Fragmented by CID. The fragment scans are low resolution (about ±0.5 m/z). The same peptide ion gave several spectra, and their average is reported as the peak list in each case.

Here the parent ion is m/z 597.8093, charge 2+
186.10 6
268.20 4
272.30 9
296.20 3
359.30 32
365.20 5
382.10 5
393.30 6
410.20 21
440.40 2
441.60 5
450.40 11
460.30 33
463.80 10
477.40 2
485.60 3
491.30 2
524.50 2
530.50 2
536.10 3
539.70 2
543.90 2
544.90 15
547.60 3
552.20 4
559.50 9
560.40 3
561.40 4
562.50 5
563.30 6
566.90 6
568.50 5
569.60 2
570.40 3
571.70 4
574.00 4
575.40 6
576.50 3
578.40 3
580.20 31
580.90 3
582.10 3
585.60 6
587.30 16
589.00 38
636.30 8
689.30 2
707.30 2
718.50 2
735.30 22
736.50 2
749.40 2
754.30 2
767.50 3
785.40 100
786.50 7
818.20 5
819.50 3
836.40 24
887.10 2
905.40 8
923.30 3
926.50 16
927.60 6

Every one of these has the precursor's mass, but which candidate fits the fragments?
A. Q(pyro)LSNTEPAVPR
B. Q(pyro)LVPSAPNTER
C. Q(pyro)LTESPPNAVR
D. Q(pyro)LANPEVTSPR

Q(pyro)LANPEVTSPR, listed as D. Matched b and y ions per candidate: 4 for A, 1 for B, 2 for C and 14 for D.

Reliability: 0.99
Marked peaks:
- a3+, 268.20
- y2+, 272.30
- b3+, 296.20
- y3+, 359.30
- b4+, 410.20
- y8++, 450.40
- y4+, 460.30
- y5+, 559.50
- y5+ isotope, 560.40
- precursor-H2O++, 589.00
- b6+, 636.30
- b7+, 735.30
- y7-H2O+, 767.50
- y7+, 785.40
- y7+ isotope, 786.50
- b8+, 836.40
- b9-H2O+, 905.40